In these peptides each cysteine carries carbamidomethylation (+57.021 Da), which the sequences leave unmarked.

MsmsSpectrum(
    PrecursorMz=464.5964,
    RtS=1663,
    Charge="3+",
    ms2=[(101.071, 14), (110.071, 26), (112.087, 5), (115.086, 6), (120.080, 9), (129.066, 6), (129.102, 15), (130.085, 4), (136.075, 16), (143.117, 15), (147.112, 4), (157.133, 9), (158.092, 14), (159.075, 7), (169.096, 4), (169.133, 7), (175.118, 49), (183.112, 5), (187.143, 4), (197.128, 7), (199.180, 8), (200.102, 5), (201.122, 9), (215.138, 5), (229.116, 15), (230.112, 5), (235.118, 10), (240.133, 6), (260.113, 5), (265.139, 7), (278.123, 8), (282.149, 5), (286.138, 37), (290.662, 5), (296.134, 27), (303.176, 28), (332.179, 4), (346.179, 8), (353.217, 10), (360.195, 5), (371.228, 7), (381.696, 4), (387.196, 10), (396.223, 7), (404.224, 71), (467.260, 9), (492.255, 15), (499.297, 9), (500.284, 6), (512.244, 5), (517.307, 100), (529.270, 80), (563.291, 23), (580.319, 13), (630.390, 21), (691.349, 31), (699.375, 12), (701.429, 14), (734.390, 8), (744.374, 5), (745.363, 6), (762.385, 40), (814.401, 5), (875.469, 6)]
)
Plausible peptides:
1) ASHPVAQAILTGAR 99%
Error: -0.5 ppm
Bond coverage: 10 of 13
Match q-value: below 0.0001
Residues whose order the peaks leave open: A1-S2, P4-V5, G12-A13
Fragment ions:
* 517.31 = y(5)
* 404.22 = y(4)
* 175.12 = y(1)
* 762.39 = b(8)
* 691.35 = b(7)
* 303.18 = y(3)
* 296.13 = b(3)
* 110.07 = imm. H
* 563.29 = b(6)
* 630.39 = y(6)
* 492.26 = b(5)
* 101.07 = imm. Q
* 158.09 = y(1)-NH3
* 701.43 = y(7)
* 387.20 = y(4)-NH3
* 235.12 = int HP
* 499.30 = y(5)-H2O
* 467.26 = int PVAQA
* 346.18 = b(7)++
* 278.12 = b(3)-H2O
* 734.39 = a(8)
* 159.08 = b(2)
* 197.13 = int PV
* 396.22 = int PVAQ
* 169.13 = int PV-CO
* 500.28 = y(5)-NH3
* 875.47 = b(9)
* 129.07 = int GA
* 745.36 = b(8)-NH3
* 215.14 = int LT
* 200.10 = int AQ
* 744.37 = b(8)-H2O
* 230.11 = int TGA
* 112.09 = imm. R-NH3
* 282.15 = b(6)++
* 187.14 = int LT-CO
* 381.70 = b(8)++
Looks chimeric with: LDGIPAADR, 2+, precursor 464.25. Ions: b(2) 229.12, b(3) 286.14, y(5) 529.27, y(7) 699.38, y(8) 814.40

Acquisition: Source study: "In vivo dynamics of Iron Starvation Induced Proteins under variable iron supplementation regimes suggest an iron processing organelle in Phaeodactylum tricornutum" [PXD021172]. Source species: Phaeodactylum tricornutum. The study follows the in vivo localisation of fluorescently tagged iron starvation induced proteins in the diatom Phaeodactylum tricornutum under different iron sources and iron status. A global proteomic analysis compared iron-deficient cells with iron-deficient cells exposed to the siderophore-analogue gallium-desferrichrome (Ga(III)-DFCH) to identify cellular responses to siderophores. The protease here was trypsin. The mass spectrometer used for acquisition was Q Exactive Plus.